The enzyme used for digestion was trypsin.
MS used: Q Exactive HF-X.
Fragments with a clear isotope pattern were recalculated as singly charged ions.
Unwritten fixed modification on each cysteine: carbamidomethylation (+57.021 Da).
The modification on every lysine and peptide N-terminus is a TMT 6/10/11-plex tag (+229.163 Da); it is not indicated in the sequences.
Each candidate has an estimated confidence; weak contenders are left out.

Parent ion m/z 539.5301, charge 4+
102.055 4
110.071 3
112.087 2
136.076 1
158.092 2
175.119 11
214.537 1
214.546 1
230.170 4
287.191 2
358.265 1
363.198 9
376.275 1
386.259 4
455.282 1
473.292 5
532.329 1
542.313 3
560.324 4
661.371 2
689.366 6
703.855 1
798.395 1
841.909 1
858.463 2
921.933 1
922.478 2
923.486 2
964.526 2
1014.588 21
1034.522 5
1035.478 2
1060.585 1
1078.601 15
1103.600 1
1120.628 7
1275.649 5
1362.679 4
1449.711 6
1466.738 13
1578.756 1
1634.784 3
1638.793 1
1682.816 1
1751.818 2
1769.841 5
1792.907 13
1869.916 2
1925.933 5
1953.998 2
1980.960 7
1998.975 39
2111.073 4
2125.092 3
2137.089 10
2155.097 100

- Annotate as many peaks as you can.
  175.119 (y1 +R) | 363.198 (y3 +ST) | 964.526 (y6 +EKD) | 1120.628 (y7 +R) | 1466.738 (y11) | 798.395 (y12²⁺ +E) | 1682.816 (y13 +S) | 841.909 (y13²⁺) | 1769.841 (y14 +S) | 287.191 (b1 +G) | 386.259 (b2 +V) | 473.292 (b3 +S) | 560.324 (b4 +S) | 689.366 (b5 +E) | 1035.478 (b9) | 1792.907 (b13) | 158.092 (y1-NH3) | 1103.600 (y7-NH3) | 1275.649 (y9-NH3) | 1362.679 (y10-NH3) | 1449.711 (y11-NH3) | 1578.756 (y12-NH3) | 455.282 (b3-H2O) | 542.313 (b4-H2O) | 358.265 (a2) | 532.329 (a4) | 661.371 (a5) | 2155.097 (p) | 102.055 (imm E) | 112.087 (imm R-NH3) | 230.170 (whole tag)

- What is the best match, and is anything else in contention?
  - GVSSESSGDREKDSTR (0.99)

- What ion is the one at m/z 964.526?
  The ion observed at m/z 964.526 is y6. It represents the last 6 residues (EKDSTR), charge 1+.

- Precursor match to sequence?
  The calculated m/z is 539.5302, so the error is -0.3 ppm.